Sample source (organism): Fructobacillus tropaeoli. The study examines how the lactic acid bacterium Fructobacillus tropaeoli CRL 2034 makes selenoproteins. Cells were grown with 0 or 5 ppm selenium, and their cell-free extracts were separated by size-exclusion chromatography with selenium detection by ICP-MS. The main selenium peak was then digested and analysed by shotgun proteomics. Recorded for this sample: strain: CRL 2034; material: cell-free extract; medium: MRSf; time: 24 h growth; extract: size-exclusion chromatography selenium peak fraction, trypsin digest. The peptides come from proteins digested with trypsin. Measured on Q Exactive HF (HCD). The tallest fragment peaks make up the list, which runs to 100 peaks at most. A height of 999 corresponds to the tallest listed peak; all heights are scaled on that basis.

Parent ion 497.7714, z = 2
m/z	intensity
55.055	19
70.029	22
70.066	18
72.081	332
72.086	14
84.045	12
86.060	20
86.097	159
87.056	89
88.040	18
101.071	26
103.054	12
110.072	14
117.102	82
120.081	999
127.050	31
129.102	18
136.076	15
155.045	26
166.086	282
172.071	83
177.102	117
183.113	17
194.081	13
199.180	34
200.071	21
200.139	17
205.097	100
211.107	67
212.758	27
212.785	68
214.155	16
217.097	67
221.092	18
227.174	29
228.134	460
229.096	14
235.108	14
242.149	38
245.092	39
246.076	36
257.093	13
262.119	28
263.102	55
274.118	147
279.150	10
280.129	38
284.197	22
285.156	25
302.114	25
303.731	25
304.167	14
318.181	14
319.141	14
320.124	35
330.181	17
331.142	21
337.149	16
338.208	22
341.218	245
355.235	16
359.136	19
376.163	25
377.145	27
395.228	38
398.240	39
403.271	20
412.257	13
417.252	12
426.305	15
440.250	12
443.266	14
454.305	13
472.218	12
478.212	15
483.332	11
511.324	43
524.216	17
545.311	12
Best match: VQLIGFGNF
Confidence: 99%
Formula: C48H71N11O12 | Error: -0.1 ppm | Intensity explained: 74% | Backbone bonds with an ion: 7 of 8 | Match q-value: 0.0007 | Protein: DNA-binding protein HU (FTRO_0011000, A0A3F3H072) | Species: Fructobacillus tropaeoli
Explained peaks: imm(V) 72.081, imm(Q-NH3) 84.045, imm(L/I) 86.097, imm(N) 87.056, imm(Q) 101.071, imm(F) 120.081, y1+ 166.086, int(GN) 172.071, int(GF-CO) 177.102, int(LI-CO) 199.180, a2+ 200.139, int(GF) 205.097, b2-NH3+ 211.107, int(QL-CO) 214.155, int(LI) 227.174, b2+ 228.134, int(QL) 242.149, y2-H2O+ 262.119, y2-NH3+ 263.102, y2+ 280.129, int(LIG) 284.197, int(IGF) 318.181, y3-H2O+ 319.141, y3-NH3+ 320.124, y3+ 337.149, b3+ 341.218, int(QLI) 355.235, int(GFGN) 376.163, int(QLIG) 412.257, a4+ 426.305, b4+ 454.305, b5+ 511.324, y5-NH3+ 524.216